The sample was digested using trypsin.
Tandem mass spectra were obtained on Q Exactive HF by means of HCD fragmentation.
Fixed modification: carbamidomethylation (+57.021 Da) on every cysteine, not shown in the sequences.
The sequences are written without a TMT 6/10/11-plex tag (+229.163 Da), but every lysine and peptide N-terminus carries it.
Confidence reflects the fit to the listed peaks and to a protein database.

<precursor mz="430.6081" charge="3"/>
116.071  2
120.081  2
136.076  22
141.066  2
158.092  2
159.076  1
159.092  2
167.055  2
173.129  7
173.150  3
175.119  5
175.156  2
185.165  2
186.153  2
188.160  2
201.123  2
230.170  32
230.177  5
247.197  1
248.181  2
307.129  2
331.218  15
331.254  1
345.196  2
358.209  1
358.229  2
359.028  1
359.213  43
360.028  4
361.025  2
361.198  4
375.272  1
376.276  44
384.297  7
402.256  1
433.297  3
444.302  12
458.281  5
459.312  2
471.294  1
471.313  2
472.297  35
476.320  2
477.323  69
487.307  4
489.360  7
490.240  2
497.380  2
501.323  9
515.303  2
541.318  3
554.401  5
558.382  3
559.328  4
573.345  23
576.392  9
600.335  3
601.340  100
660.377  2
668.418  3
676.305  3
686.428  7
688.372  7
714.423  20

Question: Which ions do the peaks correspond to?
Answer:
- 173.129: internal VT-CO
- 201.123: internal VT
- 230.170: cleaved tag
- 331.218: a1+
- 359.213: b1+
- 376.276: y1+
- 444.302: a2+
- 459.312: y2-H2O+
- 472.297: b2+
- 477.323: y2+
- 558.382: y3-H2O+
- 573.345: a3+
- 576.392: y3+
- 601.340: b3+
- 686.428: a4+
- 714.423: b4+

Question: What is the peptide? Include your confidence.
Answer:
1. ELELVTK, probability 0.95

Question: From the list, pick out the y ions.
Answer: y1, y2 and y3.

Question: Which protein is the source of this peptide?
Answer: Beta-hexosaminidase subunit alpha (HEXA, P06865), residues 403 to 409.

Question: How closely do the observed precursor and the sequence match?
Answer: By calculation the m/z is 430.6075, which means an error of +1.3 ppm.

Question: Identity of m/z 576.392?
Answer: Peak at m/z 576.392, assigned y3+: the last 3 residues (VTK), charge 1+.